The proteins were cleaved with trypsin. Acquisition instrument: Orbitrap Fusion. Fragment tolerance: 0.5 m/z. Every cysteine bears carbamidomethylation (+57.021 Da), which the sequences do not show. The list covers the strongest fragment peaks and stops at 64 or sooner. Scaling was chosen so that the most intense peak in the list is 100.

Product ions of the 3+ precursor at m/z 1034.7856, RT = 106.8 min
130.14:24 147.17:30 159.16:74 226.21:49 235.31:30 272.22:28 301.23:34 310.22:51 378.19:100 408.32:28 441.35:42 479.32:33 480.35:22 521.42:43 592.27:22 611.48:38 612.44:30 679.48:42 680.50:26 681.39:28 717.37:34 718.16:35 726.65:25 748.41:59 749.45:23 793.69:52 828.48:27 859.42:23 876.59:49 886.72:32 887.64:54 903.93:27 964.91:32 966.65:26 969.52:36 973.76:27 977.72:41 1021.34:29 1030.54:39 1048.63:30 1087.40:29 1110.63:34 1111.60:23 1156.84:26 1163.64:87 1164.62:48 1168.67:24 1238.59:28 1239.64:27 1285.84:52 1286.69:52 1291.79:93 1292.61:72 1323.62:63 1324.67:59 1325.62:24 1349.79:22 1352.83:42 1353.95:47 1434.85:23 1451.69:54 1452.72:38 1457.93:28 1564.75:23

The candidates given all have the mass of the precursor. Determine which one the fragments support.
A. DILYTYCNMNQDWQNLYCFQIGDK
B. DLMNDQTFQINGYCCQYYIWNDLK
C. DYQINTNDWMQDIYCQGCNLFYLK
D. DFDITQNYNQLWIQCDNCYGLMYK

Choice D (DFDITQNYNQLWIQCDNCYGLMYK).

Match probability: 99%
Interpreted peaks:
130.14 y_1-NH3
147.17 y_1
159.16 W immonium
235.31 a_2
310.22 y_2
378.19 b_3
441.35 y_3
592.27 b_5
611.48 y_5
726.65 y_11^2
1030.54 y_8-H2O
1048.63 y_8
1163.64 y_9
1164.62 y_9 13C
1323.62 y_10
1324.67 y_10 13C
1352.83 b_11
1451.69 y_11
1452.72 y_11 13C
1564.75 y_12